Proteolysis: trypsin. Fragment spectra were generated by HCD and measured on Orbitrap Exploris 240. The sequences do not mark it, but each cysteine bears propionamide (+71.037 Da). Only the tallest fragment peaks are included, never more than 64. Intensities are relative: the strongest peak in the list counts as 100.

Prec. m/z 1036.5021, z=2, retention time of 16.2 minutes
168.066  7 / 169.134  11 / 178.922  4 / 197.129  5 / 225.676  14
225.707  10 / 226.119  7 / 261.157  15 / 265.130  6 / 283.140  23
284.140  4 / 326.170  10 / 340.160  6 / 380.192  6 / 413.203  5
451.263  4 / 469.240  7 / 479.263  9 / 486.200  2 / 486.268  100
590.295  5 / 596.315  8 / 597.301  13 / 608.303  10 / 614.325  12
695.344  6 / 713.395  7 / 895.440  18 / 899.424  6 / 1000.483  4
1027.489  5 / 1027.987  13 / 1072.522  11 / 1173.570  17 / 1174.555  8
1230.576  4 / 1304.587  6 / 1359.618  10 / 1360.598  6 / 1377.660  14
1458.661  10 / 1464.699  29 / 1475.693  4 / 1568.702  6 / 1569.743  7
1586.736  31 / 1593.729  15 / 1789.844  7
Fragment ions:
y2 +NK 261.157
y4 +PQ 486.268
y5 +Q 614.325
y6 +V 713.395
y9 +TEE 1072.522
y10 +T 1173.570
y12 +GF 1377.660
y13 +S 1464.699
y14 +E 1593.729
y16 +PV 1789.844
y16++ 895.440
b3 +D(-18.01)GK 283.140
b4 +P 380.192
b5 +V 479.263
b6 +E 608.303
b7 +S 695.344
b9 +GF 899.424
b10 +T 1000.483
b12 +TE 1230.576
b13 +E 1359.618
b14 +V 1458.661
b15 +Q 1586.736
y4-NH3 469.240
y5-NH3 597.301
b3-H2O 265.130
b6-H2O 590.295
b15-H2O 1568.702
a5 451.263
precursor-H2O++ 1027.489
precursor-NH3++ 1027.987
int PV-CO 169.134
int PV 197.129
int QP 226.119
int PVE 326.170
int PQN 340.160
int PVES 413.203
Rank 1: D(-18.01)GKPVESGFTTEEVQPQNK [fairly high, 90%]
Elemental formula: C89H138N24O33
Theoretical neutral mass: 2070.9858 Da
Error: +1.8 ppm
Bond coverage: 12 of 18
Observed mass: 2070.990 Da